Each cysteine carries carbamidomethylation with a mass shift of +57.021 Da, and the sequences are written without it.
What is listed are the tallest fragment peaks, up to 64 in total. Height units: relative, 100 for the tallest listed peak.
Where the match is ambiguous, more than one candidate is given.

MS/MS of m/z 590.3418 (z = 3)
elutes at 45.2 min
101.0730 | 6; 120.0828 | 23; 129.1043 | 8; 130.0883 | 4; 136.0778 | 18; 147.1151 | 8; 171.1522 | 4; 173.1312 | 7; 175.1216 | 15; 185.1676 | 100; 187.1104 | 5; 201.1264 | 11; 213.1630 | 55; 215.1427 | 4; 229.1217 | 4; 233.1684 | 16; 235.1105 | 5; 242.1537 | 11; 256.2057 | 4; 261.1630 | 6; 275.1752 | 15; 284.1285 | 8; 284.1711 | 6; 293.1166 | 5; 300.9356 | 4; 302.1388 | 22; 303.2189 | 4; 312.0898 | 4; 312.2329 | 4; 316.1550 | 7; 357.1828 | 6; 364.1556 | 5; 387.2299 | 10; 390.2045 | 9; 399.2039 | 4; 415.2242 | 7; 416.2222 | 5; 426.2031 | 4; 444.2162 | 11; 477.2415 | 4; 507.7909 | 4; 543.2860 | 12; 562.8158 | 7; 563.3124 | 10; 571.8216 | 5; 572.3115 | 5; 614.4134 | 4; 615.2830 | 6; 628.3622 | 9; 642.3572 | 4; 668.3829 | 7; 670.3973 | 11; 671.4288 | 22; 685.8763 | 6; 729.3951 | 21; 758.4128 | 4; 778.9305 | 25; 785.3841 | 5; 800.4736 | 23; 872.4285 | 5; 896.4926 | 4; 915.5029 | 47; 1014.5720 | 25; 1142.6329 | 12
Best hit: LVVSDIQVN[Deamidated]EGPTLKR (confidence 99%)
PTMs: deamidation on N9 | Calculated monoisotopic mass: 1767.9731 Da | Matched intensity: 68% | Backbone bonds with an ion: 12 of 15 | Protein: Large ribosomal subunit protein uL22 (rplV, A0A1D2LCI4) | Location: 73-88
Peak labels:
185.1676	a2
213.1630	b2
915.5029	y8
1014.5720	y9
778.9305	y14++
800.4736	y7
671.4288	y6
302.1388	internal VSD
729.3951	y13++
175.1216	y1
1142.6329	y10
444.2162	internal SDIQ
242.1537	internal IQ
201.1264	internal DI-CO
563.3124	y10-NH3++
628.3622	y11++
284.1285	internal EGP
316.1550	internal SDI
562.8158	y10-H2O++
415.2242	internal VSDI
101.0730	Imm-Q
685.8763	y12++
357.1828	internal DIQ
187.1104	internal VS
571.8216	y10++
507.7909	y9++
614.4134	y5
215.1427	internal TL
312.2329	b3
303.2189	y2
229.1217	internal DI

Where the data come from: Sample conditions: material: bacterial cells; medium: meat simulation medium; time: exponential growth phase. Cleaved with trypsin. Recorded with HCD fragmentation (instrument: Q Exactive HF-X).